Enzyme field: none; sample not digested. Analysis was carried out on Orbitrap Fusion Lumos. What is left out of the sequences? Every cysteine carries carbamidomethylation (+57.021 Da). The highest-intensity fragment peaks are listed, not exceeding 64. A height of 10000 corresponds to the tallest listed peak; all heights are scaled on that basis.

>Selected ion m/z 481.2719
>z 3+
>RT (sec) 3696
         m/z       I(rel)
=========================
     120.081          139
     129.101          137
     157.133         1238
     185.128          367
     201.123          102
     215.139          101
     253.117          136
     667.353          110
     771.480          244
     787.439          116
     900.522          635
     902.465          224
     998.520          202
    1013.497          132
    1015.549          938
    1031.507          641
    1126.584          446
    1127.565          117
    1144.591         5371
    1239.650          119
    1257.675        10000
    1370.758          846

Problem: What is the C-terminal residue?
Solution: Leucine or isoleucine, L/I.

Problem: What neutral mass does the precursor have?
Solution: Computed: 1440.794 Da. Method: (m/z − 1.00728) × 3.

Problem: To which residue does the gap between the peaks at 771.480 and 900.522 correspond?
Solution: A gap of 129.042 fits glutamate (E), residue mass 129.043.

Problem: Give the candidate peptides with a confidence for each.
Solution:
* ALLEDEERVVRL (0.99)

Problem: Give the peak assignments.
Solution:
* 771.480 = y6
* 900.522 = y7
* 1015.549 = y8
* 1144.591 = y9
* 1257.675 = y10
* 1370.758 = y11
* 185.128 = b2
* 998.520 = y8-NH3
* 1126.584 = y9-H2O
* 1127.565 = y9-NH3
* 157.133 = a2